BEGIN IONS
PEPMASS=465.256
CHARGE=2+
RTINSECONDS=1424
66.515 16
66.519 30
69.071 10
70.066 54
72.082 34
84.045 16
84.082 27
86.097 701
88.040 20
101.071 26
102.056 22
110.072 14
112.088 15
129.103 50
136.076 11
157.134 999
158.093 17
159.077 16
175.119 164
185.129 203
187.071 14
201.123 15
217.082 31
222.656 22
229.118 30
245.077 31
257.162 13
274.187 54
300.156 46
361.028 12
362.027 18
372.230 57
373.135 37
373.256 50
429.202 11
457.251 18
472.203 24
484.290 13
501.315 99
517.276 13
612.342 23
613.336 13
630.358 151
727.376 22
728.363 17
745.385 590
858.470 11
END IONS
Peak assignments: a2 (157.134); L/I immonium (86.097); y6 (745.385); b2 (185.129); y1 (175.119); y5 (630.358); y4 (501.315); y2 (274.187); y3 (373.256); b3 (300.156); internal DEQ (373.135); V immonium (72.082); internal DE (245.077); internal DE-CO (217.082); internal ID (229.118); Q immonium (101.071); internal DEQV (472.203); y5-H2O (612.342); y6-H2O (727.376); E immonium (102.056); D immonium (88.040); y1-NH3 (158.093); y6-NH3 (728.363); E-H2O immonium (84.045); internal ID-CO (201.123); R-NH3 immonium (112.088); y2-NH3 (257.162); y4-NH3 (484.290); y5-NH3 (613.336); b4 (429.202); y7 (858.470)
First choice: AIDEQVVR (confidence 99%)
Modifications: none; Formula: C39H68N12O14; Intensity explained: 90%; Backbone bonds with an ion: 7 of 7; Protein's organism: Paracoccus denitrificans; Precursor neutral mass: 928.497 Da

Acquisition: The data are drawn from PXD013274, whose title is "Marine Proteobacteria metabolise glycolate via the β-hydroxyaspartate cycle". Biological source: Paracoccus denitrificans PD1222. Sample conditions: strain: PD1222; material: cells; time: mid-exponential phase; extract: SDS lysate, tryptic peptides (SP3). The digesting enzyme was trypsin. MS/MS acquired on Q Exactive.